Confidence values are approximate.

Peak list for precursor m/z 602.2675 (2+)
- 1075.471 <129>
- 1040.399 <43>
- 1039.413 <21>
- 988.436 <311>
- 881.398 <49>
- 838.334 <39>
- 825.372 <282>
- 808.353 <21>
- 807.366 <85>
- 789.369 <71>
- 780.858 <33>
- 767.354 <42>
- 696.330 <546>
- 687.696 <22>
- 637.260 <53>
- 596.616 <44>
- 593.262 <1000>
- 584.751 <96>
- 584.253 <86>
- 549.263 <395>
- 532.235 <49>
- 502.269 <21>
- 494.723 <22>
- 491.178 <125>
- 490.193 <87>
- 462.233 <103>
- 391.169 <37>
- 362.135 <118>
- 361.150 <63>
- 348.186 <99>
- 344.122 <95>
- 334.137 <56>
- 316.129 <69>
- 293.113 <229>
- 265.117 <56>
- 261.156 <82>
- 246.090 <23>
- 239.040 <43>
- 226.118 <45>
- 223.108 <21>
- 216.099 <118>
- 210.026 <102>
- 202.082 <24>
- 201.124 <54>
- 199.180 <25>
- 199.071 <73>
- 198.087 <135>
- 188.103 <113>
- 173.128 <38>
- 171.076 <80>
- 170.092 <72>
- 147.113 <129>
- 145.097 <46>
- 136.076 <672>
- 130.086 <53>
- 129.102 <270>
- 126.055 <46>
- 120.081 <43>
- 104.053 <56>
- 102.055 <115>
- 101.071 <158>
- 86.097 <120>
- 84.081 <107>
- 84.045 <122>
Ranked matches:
1. QSYEFSNSNK (0.99)
Error: +0.1 ppm
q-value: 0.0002
Protein: Zinc finger protein 302 (ZNF302, Q9NR11)
Observed mass: 1202.520 Da
Residues the ladder does not order: none
Ion assignments:
- 1075.471 <129> <y9>
- 1040.399 <43> <b9-NH3>
- 1039.413 <21> <b9-H2O>
- 988.436 <311> <y8>
- 881.398 <49> <?>
- 838.334 <39> <b7-H2O>
- 825.372 <282> <y7>
- 808.353 <21> <y7-NH3>
- 807.366 <85> <y7-H2O>
- 789.369 <71> <?>
- 780.858 <33> <?>
- 767.354 <42> <?>
- 696.330 <546> <y6>
- 687.696 <22> <?>
- 637.260 <53> <b5-H2O>
- 596.616 <44> <?>
- 593.262 <1000> <parent-H2O^2+>
- 584.751 <96> <?>
- 584.253 <86> <?>
- 549.263 <395> <y5>
- 532.235 <49> <y5-NH3>
- 502.269 <21> <?>
- 494.723 <22> <y8^2+>
- 491.178 <125> <b4-NH3>
- 490.193 <87> <b4-H2O>
- 462.233 <103> <y4>
- 391.169 <37> <?>
- 362.135 <118> <b3-NH3>
- 361.150 <63> <b3-H2O>
- 348.186 <99> <y3>
- 344.122 <95> <?>
- 334.137 <56> <?>
- 316.129 <69> <?>
- 293.113 <229> <int. YE>
- 265.117 <56> <int. YE-CO>
- 261.156 <82> <y2>
- 246.090 <23> <?>
- 239.040 <43> <?>
- 226.118 <45> <?>
- 223.108 <21> <?>
- 216.099 <118> <b2>
- 210.026 <102> <?>
- 202.082 <24> <int. SN>
- 201.124 <54> <?>
- 199.180 <25> <?>
- 199.071 <73> <b2-NH3>
- 198.087 <135> <b2-H2O>
- 188.103 <113> <a2>
- 173.128 <38> <?>
- 171.076 <80> <?>
- 170.092 <72> <?>
- 147.113 <129> <y1>
- 145.097 <46> <?>
- 136.076 <672> <Y immonium>
- 130.086 <53> <y1-NH3>
- 129.102 <270> <y1-H2O>
- 126.055 <46> <?>
- 120.081 <43> <F immonium>
- 104.053 <56> <?>
- 102.055 <115> <E immonium>
- 101.071 <158> <a1>
- 86.097 <120> <?>
- 84.081 <107> <K-NH3 immonium>
- 84.045 <122> <E-H2O immonium>

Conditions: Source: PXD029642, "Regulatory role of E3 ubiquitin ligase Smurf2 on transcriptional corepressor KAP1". The biological source of the sample is Homo sapiens. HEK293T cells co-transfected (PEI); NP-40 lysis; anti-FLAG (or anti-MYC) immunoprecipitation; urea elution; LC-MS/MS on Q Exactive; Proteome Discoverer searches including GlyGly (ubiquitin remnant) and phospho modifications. Conditions of this sample: strain: HEK293T; material: cells; genotype: FLAG-KAP1 overexpression. Protease: trypsin. For these measurements the instrument was Q Exactive and fragmentation was done by HCD.